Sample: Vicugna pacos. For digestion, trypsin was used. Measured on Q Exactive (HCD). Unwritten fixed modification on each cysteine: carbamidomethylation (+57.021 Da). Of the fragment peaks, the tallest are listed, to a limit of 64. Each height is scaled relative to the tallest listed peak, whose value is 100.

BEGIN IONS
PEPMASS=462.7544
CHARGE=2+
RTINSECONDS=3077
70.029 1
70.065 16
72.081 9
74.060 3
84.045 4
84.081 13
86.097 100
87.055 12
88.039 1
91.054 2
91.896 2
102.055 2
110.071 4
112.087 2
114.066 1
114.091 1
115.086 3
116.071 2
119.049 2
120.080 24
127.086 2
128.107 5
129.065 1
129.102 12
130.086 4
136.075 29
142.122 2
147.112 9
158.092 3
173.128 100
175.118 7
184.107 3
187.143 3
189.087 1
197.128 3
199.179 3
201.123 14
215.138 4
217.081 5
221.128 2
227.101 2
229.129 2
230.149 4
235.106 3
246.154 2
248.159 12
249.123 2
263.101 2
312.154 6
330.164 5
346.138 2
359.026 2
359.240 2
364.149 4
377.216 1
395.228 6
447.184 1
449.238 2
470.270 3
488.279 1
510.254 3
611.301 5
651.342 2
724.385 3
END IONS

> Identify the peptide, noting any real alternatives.
SLLTDFTK (prob. 0.99)

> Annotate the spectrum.
immonium T at 74.06, immonium K-NH3 at 84.08, immonium L/I at 86.10, immonium D at 88.04, immonium F at 120.08, y1-H2O at 129.10, y1-NH3 at 130.09, y1 at 147.11, a2 at 173.13, internal LT-CO at 187.14, internal TD-CO at 189.09, internal LT-H2O at 197.13, b2 at 201.12, internal LT at 215.14, internal TD at 217.08, internal FT-CO at 221.13, y2-H2O at 230.15, internal DF-CO at 235.11, y2 at 248.16, internal FT at 249.12, internal DF at 263.10, internal LTD-H2O at 312.15, internal LTD at 330.16, internal TDF-H2O at 346.14, internal TDF at 364.15, y3-H2O at 377.22, y3 at 395.23, y4 at 510.25, y5 at 611.30, y6 at 724.39